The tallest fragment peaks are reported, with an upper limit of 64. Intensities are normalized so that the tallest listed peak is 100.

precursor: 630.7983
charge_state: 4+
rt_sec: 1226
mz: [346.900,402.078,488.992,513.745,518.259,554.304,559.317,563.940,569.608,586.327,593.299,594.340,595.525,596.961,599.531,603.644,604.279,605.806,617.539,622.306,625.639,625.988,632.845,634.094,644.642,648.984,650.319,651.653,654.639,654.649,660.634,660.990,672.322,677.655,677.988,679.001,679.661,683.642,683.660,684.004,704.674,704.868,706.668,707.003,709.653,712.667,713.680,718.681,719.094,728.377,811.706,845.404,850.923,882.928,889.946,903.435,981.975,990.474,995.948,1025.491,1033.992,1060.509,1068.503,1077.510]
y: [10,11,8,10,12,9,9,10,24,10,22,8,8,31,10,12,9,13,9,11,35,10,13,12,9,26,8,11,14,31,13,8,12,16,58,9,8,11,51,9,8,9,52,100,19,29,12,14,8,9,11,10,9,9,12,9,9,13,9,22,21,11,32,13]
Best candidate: KPGEFIHTNWTGHGGSVSSSSYNA
Conf.: 90%
Mods: none; Formula: C110H158N32O37; Mass error: +6.9 ppm; Explained intensity: 15%; Backbone bonds with an ion: 7 of 23; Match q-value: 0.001; Organism: Mus musculus; Measured neutral mass: 2519.164 Da; Residues the ladder does not order: K1-F5, I6-W10, T11-S16, Y22-A24
Peak annotations:
y(19)³⁺: 654.64
b(10)²⁺: 605.81
b(16)³⁺: 569.61
b(17)²⁺: 903.44
b(19)²⁺: 990.47
b(20)²⁺: 1033.99
b(21)²⁺: 1077.51
b(21)³⁺: 718.68
b(16)-NH3²⁺: 845.40
b(21)-H2O²⁺: 1068.50

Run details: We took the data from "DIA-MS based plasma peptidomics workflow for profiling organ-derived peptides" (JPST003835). In terms of species, the sample is from Mus musculus. The sample: material: liver; extract: endogenous peptide extract. Data were acquired on peptides that had not been treated with a protease. Spectra were acquired on timsTOF HT.